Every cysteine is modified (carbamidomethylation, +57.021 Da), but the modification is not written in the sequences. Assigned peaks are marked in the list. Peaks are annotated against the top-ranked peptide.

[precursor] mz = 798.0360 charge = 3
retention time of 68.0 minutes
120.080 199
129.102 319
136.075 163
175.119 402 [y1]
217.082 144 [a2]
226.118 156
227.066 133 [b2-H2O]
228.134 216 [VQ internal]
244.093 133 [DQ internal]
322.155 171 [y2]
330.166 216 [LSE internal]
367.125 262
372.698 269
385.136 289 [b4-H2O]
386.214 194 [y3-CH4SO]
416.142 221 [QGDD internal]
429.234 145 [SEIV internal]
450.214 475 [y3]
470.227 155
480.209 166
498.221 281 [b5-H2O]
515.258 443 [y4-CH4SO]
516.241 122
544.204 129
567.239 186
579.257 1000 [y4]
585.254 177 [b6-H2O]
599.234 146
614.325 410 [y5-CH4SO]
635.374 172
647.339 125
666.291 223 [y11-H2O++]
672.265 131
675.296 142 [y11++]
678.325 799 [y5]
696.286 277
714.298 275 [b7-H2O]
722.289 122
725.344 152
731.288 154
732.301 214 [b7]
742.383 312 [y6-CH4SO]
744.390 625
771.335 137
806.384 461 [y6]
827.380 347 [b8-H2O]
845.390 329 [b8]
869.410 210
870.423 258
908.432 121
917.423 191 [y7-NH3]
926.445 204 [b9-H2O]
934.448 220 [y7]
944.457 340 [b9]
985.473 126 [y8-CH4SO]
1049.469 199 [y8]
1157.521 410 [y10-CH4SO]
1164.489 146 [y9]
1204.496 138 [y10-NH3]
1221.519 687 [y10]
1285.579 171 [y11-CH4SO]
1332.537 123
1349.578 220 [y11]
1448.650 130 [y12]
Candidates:
  EDGTLSEIVVQGDDQQVEQM(+15.99)R (99%)
Modifications: oxidation on M20
Error: +0.1 ppm
Explained intensity: 70%
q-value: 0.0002
Protein match: Protein COFACTOR ASSEMBLY OF COMPLEX C SUBUNIT B ccb1 (KIW84_033119, A0A9D4Y0G2)
Position in protein: 218-238
Neutral mass: 2391.086 Da
Stretches of unproven order: E1-E7

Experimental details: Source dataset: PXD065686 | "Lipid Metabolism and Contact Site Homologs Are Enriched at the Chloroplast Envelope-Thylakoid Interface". Sample source (organism): Lathyrus oleraceus. Sample conditions: material: chloroplast membrane fraction; extract: sucrose gradient membrane fraction, in-gel tryptic digest. The protein sample was treated with trypsin for digestion. Source instrument: Orbitrap Eclipse.